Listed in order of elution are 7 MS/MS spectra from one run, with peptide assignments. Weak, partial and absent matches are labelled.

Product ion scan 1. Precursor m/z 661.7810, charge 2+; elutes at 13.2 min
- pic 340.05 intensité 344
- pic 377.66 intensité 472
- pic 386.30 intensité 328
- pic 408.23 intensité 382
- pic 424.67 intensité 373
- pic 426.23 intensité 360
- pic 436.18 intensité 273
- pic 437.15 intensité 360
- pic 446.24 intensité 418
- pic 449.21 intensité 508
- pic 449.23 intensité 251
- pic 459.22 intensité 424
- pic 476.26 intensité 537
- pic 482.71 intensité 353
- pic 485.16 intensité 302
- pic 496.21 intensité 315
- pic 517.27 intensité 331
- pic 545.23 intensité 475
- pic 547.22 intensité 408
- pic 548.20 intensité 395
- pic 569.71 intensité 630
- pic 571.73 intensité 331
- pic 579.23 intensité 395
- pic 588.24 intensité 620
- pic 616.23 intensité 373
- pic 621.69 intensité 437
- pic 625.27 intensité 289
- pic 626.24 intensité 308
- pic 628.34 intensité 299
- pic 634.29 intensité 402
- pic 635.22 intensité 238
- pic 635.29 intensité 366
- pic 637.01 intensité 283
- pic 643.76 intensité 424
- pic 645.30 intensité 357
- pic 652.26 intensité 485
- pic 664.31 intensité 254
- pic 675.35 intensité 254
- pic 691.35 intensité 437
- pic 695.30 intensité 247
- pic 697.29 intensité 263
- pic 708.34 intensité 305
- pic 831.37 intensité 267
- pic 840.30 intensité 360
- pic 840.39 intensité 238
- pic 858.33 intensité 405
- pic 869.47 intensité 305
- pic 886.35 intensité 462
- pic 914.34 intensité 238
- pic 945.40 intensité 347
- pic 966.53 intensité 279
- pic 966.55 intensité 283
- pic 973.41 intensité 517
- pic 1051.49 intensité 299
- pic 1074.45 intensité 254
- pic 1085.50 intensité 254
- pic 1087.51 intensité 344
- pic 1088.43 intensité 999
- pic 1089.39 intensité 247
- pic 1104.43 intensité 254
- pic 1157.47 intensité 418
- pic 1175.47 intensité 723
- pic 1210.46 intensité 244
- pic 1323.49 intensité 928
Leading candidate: FSN[Deamidated]SSSSN[Deamidated]EFSK
ID confidence: about even, 45%
Ion assignments: 579.23 = y11-H2O++ | 588.24 = y11++ | 625.27 = y5 | 973.41 = y9 | 1088.43 = y10 | 1089.39 = b10 | 1175.47 = y11

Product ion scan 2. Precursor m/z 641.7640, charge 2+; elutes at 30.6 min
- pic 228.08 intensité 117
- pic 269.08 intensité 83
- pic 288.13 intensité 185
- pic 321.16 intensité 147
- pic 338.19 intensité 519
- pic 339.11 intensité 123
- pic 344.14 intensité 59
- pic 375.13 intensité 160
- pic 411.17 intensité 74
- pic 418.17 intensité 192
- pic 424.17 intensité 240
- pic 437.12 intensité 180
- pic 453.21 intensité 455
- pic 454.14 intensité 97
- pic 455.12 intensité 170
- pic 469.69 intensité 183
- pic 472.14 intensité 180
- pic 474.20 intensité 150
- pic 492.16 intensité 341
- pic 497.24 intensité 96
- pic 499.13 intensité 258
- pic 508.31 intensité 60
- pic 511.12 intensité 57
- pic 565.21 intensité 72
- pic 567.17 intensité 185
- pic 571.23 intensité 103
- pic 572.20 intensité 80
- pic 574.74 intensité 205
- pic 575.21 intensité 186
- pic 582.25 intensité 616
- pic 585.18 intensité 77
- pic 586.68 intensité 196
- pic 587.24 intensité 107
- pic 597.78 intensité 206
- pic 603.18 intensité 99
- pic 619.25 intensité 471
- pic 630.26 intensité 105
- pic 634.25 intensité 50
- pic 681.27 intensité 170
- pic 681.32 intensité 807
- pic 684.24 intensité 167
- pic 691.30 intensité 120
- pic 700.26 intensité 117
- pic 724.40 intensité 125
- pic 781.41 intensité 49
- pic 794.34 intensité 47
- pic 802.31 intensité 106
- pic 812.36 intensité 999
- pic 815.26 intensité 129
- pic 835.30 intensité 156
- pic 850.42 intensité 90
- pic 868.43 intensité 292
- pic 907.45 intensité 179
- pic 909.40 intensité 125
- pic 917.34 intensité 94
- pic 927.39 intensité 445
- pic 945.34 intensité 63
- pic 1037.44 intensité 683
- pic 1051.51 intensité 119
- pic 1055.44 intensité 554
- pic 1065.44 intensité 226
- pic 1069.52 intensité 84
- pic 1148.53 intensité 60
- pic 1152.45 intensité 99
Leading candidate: none found

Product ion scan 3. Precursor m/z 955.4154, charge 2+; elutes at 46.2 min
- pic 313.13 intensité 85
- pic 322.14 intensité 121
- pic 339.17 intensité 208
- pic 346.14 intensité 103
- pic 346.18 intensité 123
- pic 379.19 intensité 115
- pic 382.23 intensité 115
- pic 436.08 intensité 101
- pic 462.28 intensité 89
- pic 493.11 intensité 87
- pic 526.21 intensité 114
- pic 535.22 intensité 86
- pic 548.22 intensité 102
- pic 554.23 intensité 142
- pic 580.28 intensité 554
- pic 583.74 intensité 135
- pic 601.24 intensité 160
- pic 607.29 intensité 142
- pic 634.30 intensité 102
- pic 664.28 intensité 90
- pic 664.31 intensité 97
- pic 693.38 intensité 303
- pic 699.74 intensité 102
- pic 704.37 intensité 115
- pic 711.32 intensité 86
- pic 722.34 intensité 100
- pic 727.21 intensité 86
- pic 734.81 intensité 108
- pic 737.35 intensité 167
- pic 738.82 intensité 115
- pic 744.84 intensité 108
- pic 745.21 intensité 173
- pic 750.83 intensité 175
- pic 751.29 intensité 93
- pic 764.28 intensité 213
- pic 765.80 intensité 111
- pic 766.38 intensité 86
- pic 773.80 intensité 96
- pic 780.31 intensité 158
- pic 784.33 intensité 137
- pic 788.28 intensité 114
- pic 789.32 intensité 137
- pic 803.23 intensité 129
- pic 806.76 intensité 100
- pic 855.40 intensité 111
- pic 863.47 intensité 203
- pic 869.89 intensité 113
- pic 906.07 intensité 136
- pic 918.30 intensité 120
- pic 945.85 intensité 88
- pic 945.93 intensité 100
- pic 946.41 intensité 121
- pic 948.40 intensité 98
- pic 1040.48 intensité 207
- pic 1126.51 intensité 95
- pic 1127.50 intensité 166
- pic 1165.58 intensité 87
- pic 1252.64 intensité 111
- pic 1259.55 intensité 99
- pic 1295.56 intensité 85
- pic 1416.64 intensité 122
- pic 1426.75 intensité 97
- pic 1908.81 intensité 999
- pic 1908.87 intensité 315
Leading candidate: SSFGGGSGFSGGGFGGGGFGGGR
ID confidence: about even, 60%
Ion assignments: 322.14 = b3 | 346.18 = y4 | 607.29 = y7 | 664.31 = y8 | 784.33 = b9 | 946.41 = precursor-H2O++ | 1126.51 = y14

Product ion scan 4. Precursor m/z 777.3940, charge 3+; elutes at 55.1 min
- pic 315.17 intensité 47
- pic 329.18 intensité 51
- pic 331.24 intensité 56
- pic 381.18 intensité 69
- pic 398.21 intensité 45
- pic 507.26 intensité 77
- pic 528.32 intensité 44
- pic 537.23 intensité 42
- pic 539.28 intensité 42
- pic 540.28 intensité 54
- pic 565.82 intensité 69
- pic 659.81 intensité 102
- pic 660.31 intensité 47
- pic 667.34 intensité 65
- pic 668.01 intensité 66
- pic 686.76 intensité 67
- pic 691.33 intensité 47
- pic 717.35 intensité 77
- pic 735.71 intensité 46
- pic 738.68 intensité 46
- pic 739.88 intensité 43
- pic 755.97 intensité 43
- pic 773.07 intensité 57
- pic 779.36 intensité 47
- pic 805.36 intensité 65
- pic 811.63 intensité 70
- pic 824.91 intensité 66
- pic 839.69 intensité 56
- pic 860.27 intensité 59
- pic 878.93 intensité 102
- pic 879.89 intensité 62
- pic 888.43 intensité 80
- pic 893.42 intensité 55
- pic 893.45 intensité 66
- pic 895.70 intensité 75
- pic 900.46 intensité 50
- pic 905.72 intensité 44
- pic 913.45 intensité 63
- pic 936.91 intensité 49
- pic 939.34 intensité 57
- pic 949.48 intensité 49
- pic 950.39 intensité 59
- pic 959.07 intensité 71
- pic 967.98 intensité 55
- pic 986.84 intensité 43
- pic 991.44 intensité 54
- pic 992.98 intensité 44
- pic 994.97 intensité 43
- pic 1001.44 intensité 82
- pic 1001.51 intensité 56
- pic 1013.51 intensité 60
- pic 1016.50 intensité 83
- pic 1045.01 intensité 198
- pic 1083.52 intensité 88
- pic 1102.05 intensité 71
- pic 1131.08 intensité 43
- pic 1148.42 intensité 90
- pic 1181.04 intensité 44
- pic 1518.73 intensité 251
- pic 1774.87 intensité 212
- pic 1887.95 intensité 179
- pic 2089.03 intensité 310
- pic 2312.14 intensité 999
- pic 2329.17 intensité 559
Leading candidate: QISNLQQSISDAEQRGEN[Deamidated]ALK
ID confidence: about even, 55%
Not ruled out: QISNLQQSISDAEQ[Deamidated]RGENALK [less likely, 30%]
Localization is not certain.
Ion assignments (top candidate): 315.17 = internal-ISN | 329.18 = b3 | 331.24 = y3 | 539.28 = b5-NH3 | 659.81 = y12++ | 667.34 = b6-NH3 | 668.01 = y18+++ | 878.93 = y16-H2O++ | 992.98 = y18-NH3++ | 1001.51 = y18++ | 1045.01 = y19++ | 1083.52 = b20-H2O++ | 1518.73 = y14 | 1774.87 = y16 | 1887.95 = y17 | 2089.03 = y19

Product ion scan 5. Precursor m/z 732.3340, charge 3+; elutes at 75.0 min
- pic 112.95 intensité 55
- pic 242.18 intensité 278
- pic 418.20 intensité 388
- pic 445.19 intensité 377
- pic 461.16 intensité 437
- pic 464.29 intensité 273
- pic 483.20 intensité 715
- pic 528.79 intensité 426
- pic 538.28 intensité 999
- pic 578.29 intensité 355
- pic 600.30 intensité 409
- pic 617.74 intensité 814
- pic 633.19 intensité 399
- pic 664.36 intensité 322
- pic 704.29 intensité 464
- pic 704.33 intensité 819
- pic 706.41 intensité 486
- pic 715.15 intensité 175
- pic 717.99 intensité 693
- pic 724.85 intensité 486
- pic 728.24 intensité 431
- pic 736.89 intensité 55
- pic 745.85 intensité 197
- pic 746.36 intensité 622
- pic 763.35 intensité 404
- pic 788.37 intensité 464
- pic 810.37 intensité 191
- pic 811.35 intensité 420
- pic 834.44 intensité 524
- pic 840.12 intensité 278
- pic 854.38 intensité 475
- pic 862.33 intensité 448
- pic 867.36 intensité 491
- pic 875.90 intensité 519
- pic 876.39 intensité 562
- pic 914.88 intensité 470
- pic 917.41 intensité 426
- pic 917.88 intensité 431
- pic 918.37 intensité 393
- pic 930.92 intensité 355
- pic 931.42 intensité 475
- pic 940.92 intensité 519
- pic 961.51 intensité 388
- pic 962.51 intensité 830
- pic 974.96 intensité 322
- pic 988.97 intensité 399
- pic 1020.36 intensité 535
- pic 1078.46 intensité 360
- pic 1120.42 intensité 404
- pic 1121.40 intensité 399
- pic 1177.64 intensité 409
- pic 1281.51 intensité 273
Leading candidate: SDLEMQYETLQEELMALK + an aluminium ion in place of three protons (+23.958 Da) (site open)
ID confidence: about even, 40%
Ion assignments: 445.19 = b4 | 528.79 = y9-H2O++ | 704.29 = b6 | 746.36 = y12++ | 810.37 = y13++ | 867.36 = b7 | 875.90 = y14++ | 931.42 = y15-H2O++ | 961.51 = y8 | 1020.36 = b8 | 1121.40 = b9

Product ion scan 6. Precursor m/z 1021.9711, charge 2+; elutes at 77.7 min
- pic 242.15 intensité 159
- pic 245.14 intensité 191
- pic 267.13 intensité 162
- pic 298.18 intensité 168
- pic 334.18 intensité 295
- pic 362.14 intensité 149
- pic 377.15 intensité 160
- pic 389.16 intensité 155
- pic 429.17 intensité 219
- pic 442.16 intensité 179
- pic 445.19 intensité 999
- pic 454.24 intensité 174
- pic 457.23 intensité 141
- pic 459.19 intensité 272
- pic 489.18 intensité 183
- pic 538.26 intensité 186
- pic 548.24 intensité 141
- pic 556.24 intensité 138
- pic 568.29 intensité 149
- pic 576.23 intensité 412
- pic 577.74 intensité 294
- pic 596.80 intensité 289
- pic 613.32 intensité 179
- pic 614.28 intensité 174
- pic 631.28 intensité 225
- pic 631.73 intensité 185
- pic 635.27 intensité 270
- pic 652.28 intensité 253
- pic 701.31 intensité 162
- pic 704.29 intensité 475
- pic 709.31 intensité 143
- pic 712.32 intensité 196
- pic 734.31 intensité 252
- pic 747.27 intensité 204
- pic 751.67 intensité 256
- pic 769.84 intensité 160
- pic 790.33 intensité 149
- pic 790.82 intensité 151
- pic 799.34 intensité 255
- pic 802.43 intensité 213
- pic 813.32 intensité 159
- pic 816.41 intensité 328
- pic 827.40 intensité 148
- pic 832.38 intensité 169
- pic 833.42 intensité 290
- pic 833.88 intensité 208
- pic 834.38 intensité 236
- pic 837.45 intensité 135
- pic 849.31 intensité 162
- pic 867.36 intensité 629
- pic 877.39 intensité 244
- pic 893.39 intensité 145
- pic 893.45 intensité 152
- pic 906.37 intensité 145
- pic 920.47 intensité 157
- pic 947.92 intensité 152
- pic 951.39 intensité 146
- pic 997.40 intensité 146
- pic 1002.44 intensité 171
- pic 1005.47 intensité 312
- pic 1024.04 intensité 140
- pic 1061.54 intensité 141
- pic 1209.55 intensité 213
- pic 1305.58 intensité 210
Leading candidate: SDLEMQYETLQEELMAL
ID confidence: more likely than not, 65%
Ion assignments: 334.18 = y3 | 445.19 = b4 | 548.24 = a5 | 576.23 = b5 | 704.29 = b6 | 833.42 = y7 | 867.36 = b7

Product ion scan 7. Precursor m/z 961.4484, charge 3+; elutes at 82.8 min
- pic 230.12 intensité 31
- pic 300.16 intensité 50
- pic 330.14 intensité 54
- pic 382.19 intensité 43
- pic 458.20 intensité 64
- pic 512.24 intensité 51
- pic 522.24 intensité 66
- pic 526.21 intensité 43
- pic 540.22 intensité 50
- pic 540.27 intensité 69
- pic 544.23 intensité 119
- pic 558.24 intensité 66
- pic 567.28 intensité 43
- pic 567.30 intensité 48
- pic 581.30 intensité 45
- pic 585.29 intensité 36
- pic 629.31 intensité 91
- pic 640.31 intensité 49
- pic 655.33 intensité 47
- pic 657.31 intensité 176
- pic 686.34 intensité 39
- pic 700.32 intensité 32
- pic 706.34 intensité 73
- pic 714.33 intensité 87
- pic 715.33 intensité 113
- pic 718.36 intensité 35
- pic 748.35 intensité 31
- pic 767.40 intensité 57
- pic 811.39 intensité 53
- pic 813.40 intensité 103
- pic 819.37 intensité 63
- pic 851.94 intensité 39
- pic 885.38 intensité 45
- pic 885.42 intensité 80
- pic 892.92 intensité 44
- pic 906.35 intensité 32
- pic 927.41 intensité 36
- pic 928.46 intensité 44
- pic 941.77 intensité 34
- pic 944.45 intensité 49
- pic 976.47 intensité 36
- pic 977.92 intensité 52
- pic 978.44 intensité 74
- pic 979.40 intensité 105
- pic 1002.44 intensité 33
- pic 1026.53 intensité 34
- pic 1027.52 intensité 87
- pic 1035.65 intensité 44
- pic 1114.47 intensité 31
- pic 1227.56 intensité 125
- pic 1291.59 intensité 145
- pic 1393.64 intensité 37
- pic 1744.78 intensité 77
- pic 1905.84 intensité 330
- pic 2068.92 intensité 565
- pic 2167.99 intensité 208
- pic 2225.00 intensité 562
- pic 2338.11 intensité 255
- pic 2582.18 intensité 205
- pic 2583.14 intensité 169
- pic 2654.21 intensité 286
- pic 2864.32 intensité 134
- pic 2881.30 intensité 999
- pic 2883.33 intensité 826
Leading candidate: unassigned

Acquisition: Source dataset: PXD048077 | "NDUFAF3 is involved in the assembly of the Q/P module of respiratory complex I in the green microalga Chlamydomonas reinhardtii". Organism: Chlamydomonas reinhardtii. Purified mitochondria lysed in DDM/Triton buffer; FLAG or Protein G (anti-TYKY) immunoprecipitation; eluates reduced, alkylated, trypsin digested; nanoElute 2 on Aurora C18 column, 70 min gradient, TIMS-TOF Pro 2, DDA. Sample conditions: material: purified mitochondria; extract: immunoprecipitation eluate. Proteolysis: trypsin. The experiment used Q Exactive as its mass spectrometer.